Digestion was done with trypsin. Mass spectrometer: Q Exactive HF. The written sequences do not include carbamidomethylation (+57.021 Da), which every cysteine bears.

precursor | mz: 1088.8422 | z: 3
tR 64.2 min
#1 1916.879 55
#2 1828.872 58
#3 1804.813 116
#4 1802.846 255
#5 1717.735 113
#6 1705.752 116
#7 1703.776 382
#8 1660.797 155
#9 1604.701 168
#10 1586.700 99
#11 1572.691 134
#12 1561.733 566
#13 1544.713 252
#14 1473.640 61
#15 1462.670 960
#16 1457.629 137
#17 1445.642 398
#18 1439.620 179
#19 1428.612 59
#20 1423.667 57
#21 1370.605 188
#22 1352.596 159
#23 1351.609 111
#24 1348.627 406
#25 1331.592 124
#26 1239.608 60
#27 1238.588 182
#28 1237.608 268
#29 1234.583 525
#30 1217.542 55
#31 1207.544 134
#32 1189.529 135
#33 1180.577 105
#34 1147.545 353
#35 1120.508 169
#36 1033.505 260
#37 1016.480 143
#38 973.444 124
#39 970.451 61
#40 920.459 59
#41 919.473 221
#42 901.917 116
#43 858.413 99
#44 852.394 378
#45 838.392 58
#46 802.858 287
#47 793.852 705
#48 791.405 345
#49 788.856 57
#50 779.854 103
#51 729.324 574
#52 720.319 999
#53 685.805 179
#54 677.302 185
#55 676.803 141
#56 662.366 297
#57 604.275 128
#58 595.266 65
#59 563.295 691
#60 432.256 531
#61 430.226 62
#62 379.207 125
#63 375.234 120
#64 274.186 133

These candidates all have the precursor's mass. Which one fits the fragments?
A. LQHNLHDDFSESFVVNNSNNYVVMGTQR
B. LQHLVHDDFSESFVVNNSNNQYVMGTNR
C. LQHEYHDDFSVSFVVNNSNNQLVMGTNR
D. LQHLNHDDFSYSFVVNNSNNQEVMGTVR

Which one? D, LQHLNHDDFSYSFVVNNSNNQEVMGTVR. Matches (b and y ions) = 6 for A, 1 for B, 2 for C and 33 for D.

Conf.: confident, 99%
Peak annotations:
y2	274.186
y3	375.234
b3	379.207
y4	432.256
y5	563.295
b10-H2O++	595.266
b10++	604.275
y6	662.366
b11-H2O++	676.803
b11-NH3++	677.302
b11++	685.805
b12-H2O++	720.319
b12++	729.324
y7	791.405
b13-H2O++	793.852
b13++	802.858
b14++	852.394
b7	858.413
b15++	901.917
y8	919.473
b8	973.444
y9-NH3	1016.480
y9	1033.505
b9	1120.508
y10	1147.545
b10-H2O	1189.529
b10	1207.544
y11-NH3	1217.542
y11	1234.583
y12-NH3	1331.592
y12	1348.627
b23++	1351.609
b11-H2O	1352.596
b11	1370.605
b12-H2O	1439.620
b25++	1445.642
b12	1457.629
y13	1462.670
y14-NH3	1544.713
y14	1561.733
b13-H2O	1586.700
b13	1604.701
y15	1660.797
b14	1703.776
b15	1802.846
b16	1916.879